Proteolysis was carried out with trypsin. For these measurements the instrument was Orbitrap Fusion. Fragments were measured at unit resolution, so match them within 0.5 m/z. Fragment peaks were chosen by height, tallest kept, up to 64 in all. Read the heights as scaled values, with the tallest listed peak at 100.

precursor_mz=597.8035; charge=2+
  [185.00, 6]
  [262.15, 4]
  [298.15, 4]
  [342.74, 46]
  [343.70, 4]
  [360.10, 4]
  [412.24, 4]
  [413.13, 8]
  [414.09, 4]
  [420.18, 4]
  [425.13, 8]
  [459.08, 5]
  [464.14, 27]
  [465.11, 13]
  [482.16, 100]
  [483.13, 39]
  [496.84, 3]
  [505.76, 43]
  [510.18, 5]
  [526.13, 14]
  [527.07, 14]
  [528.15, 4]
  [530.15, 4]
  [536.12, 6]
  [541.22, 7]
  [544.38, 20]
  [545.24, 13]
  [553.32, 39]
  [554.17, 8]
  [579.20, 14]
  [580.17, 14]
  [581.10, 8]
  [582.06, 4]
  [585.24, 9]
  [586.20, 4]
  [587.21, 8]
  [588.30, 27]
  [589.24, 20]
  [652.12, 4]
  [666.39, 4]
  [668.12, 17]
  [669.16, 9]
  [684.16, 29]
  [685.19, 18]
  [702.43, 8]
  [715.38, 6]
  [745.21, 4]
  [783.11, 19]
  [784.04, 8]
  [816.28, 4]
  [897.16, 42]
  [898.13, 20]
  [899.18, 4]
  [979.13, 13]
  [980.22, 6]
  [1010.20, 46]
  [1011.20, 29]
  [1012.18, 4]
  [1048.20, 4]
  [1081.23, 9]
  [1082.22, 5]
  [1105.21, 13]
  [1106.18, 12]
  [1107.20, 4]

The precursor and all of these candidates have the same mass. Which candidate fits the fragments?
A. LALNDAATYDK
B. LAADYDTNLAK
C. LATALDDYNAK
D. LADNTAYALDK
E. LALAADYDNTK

The answer is A. Matched b and y ion counts: 15 for A, 7 for B, 8 for C, 9 for D and 9 for E.

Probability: 99%
Peak identities:
- 185.00: b2
- 298.15: b3
- 425.13: y3
- 505.76: y9^2+
- 510.18: b5-NH3
- 526.13: y4
- 541.22: y10^2+
- 652.12: b7-NH3
- 668.12: y6
- 783.11: y7
- 784.04: y7 13C
- 897.16: y8
- 898.13: y8 13C
- 1010.20: y9
- 1011.20: y9 13C
- 1048.20: b10
- 1081.23: y10
- 1082.22: y10 13C